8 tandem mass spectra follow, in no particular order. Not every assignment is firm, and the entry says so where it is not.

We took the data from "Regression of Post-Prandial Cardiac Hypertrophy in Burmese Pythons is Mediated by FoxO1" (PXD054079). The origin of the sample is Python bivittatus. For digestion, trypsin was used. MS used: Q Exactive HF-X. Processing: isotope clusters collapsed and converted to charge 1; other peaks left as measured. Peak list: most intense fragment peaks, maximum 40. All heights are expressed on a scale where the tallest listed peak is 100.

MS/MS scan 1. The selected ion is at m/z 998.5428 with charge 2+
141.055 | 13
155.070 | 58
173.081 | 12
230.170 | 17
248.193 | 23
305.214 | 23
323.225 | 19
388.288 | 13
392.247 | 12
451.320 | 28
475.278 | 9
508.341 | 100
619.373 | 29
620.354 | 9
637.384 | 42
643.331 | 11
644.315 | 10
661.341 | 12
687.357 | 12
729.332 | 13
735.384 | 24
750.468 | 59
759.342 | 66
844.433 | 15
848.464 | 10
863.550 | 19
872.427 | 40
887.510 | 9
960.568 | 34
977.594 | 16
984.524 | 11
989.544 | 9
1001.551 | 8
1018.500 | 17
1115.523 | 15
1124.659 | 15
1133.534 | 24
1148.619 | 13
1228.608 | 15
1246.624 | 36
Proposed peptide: (tmtpro)-SLDDIFNILEGK(tmtpro) + an aluminium ion in place of three protons (+23.958 Da) (site open), 90%
Annotation:
cleaved tag	305.214
b1	392.247
y1	451.320
y2	508.341
y8^2+	619.373
y3-NH3	620.354
y3	637.384
b3	644.315
y4	750.468
b4	759.342
a5	844.433
y5	863.550
b5	872.427
y6-NH3	960.568
y6	977.594
precursor-H2O^2+	989.544
b7-H2O	1115.523
y7	1124.659
b7	1133.534
b8-H2O	1228.608
b8	1246.624

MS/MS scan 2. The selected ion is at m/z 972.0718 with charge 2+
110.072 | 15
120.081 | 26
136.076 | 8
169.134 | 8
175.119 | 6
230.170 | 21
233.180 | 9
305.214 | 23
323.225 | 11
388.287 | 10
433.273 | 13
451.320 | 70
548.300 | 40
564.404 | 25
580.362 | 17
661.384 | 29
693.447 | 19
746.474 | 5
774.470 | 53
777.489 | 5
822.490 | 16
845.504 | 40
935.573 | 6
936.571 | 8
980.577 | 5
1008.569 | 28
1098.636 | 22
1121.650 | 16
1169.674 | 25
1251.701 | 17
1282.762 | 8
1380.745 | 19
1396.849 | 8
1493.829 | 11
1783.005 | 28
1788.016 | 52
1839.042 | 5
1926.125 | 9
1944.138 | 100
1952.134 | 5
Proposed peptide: (tmtpro)-QDLLAYLEQ(deam)IK(tmtpro), 99%
Annotation:
immonium Y	136.076
cleaved tag	305.214
b1	433.273
y1	451.320
b2	548.300
y2	564.404
b3	661.384
y3	693.447
a4	746.474
b4	774.470
y4	822.490
b5	845.504
y5	935.573
a6	980.577
b6	1008.569
y6	1098.636
b7	1121.650
y7	1169.674
y8	1282.762
y10-NH3	1493.829

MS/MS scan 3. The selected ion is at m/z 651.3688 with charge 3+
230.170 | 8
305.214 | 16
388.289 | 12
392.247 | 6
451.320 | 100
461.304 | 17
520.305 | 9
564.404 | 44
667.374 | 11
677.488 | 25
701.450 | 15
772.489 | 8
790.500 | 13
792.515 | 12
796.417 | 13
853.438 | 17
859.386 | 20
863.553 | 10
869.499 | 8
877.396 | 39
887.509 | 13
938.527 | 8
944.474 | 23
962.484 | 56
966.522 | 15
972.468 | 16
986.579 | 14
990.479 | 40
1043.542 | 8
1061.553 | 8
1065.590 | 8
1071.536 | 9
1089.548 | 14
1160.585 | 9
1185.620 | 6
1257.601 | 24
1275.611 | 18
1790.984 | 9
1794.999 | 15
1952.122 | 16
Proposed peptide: no confident match

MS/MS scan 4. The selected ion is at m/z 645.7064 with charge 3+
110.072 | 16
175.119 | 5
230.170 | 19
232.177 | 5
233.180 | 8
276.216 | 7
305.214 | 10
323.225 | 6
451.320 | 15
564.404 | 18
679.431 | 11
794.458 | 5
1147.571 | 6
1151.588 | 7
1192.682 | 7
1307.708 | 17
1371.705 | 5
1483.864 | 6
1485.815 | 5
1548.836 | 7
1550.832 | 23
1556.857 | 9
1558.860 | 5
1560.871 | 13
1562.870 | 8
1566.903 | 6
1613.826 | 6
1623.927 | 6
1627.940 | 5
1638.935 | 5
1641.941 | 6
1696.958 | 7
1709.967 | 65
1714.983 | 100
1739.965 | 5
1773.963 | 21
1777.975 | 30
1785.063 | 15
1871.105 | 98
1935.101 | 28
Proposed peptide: (tmtpro)-M(ox)EQK(tmtpro)N(deam)DLK(tmtpro), 85%
Annotation:
cleaved tag	305.214
y1	451.320
y2	564.404
y3	679.431
y4	794.458
b5-CH4SO	1192.682
b6-CH4SO	1307.708
b6	1371.705
y7	1483.864
precursor	1935.101

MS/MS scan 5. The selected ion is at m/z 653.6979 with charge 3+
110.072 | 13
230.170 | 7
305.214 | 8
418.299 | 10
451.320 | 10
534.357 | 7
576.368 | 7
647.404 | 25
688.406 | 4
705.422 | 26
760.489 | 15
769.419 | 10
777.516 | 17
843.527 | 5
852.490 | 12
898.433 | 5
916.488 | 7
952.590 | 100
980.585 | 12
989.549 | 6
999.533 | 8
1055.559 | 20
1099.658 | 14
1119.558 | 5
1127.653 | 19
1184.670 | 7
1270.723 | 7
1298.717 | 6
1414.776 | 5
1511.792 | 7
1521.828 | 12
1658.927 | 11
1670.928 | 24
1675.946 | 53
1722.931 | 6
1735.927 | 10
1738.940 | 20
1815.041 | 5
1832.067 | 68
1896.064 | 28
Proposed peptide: (tmtpro)-IVGSIMHFGNM(ox)K(tmtpro) picked at isotope +1, 50%
Annotation:
immonium H	110.072
cleaved tag	305.214
b1	418.299
y1	451.320
y2-CH4SO	534.357
y4-CH4SO	705.422
y4	769.419
y5-CH4SO	852.490
y5	916.488
y6-CH4SO	989.549

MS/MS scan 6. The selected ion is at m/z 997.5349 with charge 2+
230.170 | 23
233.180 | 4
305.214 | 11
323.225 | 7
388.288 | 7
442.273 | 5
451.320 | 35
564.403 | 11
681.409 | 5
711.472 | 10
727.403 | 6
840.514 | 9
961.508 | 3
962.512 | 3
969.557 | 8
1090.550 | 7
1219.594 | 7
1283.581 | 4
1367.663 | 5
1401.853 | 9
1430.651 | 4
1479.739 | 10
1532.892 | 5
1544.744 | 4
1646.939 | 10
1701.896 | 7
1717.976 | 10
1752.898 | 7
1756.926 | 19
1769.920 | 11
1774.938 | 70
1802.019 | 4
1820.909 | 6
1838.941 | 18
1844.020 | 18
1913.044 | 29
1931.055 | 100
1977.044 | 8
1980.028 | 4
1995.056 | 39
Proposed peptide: EM(ox)ANMK(tmtpro)EEFLK(tmtpro), 98%
Annotation:
cleaved tag	305.214
y1	451.320
y2	564.403
y3	711.472
y4	840.514
b6-CH4SO	961.508
b6-CH4SO isotope	962.512
y5	969.557
b7-CH4SO	1090.550
b8-CH4SO	1219.594
b8	1283.581
y6	1401.853
b9	1430.651
b10-CH4SO	1479.739
y7	1532.892
y8	1646.939
y9	1717.976

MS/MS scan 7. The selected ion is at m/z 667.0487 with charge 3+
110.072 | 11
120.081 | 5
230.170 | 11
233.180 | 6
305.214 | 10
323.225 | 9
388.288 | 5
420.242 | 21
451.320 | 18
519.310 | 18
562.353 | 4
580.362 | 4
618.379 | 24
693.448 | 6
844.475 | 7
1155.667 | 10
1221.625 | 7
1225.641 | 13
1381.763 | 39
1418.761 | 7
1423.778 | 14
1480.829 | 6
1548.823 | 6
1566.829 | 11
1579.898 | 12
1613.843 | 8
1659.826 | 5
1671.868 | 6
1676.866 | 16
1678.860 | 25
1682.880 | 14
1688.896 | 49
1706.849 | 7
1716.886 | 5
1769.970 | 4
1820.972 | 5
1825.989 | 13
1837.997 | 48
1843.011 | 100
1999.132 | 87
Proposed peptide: none found

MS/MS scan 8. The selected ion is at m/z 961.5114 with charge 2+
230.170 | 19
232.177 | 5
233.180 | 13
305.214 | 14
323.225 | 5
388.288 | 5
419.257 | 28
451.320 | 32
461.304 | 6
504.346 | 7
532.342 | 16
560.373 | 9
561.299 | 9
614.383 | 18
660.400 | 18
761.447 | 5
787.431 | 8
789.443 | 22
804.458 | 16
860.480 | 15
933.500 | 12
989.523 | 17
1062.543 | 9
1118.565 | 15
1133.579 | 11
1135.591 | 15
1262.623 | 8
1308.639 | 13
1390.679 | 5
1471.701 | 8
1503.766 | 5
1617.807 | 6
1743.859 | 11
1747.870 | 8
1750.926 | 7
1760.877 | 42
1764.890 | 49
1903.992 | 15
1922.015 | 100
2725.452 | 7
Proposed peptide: (tmtpro)-NLQEAEEW(kyn)YK(tmtpro), 90%
Annotation:
cleaved tag	305.214
b1	419.257
y1	451.320
a2	504.346
b2	532.342
y2	614.383
b3	660.400
a4	761.447
y3-NH3	787.431
b4	789.443
y3	804.458
b5	860.480
y4	933.500
b6	989.523
y5	1062.543
b7	1118.565
y6	1133.579
y7	1262.623
b8	1308.639
y8	1390.679
b9	1471.701
y9	1503.766
precursor	1922.015